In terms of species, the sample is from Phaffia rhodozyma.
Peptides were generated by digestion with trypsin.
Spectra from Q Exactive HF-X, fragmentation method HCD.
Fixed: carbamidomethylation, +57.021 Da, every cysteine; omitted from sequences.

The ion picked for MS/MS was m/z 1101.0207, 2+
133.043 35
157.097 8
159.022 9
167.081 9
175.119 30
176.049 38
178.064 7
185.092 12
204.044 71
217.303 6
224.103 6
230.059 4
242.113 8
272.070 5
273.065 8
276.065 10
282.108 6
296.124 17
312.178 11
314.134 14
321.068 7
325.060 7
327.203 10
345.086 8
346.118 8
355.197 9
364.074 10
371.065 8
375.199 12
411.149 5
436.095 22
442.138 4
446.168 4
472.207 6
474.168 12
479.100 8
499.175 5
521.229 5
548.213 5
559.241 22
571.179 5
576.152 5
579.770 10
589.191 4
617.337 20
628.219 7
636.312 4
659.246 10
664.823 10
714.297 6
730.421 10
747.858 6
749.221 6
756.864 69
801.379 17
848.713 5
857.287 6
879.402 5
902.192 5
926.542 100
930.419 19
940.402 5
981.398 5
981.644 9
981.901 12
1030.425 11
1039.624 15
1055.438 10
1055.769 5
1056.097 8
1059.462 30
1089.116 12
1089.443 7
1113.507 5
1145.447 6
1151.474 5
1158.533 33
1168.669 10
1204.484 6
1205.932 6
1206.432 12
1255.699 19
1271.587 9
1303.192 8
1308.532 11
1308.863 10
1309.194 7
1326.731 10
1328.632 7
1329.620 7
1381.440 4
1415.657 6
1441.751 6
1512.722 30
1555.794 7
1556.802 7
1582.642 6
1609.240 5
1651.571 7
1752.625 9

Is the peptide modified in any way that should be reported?
Yes, this peptide carries a diglycine remnant of ubiquitin on K16.

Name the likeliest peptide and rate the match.
ENGTDENDASEIPVIK[+114.0429]AER
Confidence: 0.99

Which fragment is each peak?
y1 +R (175.119), y3 +AE (375.199), y4 +K[+114.0429] (617.337), y5 +I (730.421), y7 +PV (926.542), y8 +I (1039.624), y9 +E (1168.669), y10 +S (1255.699), y11 +A (1326.731), y12 +D (1441.751), y13 +N (1555.794), b5-H2O (499.175), b6-H2O (628.219), b8-H2O (857.287), y13 isotope (1556.802)

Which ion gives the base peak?
m/z: 926.542 | Ion: y7 | Description: the last 7 residues (PVIKAER), charge 1+

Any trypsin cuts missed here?
There are none.

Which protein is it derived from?
Multidrug resistance-associated abc transporter (A0A0F7SL25), residues 1434 to 1452.

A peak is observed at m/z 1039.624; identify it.
At m/z 1039.624 the ion is y8, which denotes the last 8 residues (IPVIKAER), charge 1+.